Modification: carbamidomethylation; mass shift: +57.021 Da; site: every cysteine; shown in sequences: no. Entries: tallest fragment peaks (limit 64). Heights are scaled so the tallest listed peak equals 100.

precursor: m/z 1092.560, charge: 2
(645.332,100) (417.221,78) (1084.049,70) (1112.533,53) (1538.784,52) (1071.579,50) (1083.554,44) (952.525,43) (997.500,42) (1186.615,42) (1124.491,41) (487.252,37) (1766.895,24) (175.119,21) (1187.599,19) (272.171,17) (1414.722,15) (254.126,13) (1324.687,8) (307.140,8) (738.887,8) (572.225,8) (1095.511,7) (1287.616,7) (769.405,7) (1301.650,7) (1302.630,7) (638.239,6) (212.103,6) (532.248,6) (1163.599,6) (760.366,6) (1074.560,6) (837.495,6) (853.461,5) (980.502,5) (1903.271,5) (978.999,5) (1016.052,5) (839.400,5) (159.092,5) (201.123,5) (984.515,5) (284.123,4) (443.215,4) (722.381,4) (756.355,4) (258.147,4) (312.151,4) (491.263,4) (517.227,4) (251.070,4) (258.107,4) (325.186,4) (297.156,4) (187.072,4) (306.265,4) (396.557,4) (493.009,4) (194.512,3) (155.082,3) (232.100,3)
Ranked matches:
1. NRLQQELDDLVVDLDNQR isolated at M+1 (confidence 90%)
PTMs: none; Chemical formula: C90H151N29O34; Share of listed intensity explained: 65%; Protein match: Myosin-11 (MYH11, P35749); Protein's organism: Homo sapiens; Precursor neutral mass: 2183.105 Da (M+1 peak); Order not fixed by the main ion series: N1-E6, L7-D8, L10-V11, N16-Q17
Labelled peaks:
- 175.119: y1
- 254.126: b2-NH3
- 258.107: int QE
- 417.221: y3
- 443.215: int DDLV
- 532.248: y4
- 645.332: y5
- 760.366: y6
- 997.500: b8
- 1071.579: y9
- 1083.554: prec-NH3²⁺
- 1084.049: prec-NH3²⁺ isotope
- 1095.511: b9-NH3
- 1112.533: b9
- 1186.615: y10
- 1324.687: b11
- 1414.722: y12
- 1538.784: b13
- 1766.895: b15

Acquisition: Species: Homo sapiens. The sample: material: colon mucosa biopsy (sigmoid); clinical group: ulcerative colitis (non-inflamed tissue); method: nanoLC C18, Q Exactive Plus, positive DDA, label-free. The proteins had been digested by trypsin. The spectra were recorded with HCD fragmentation.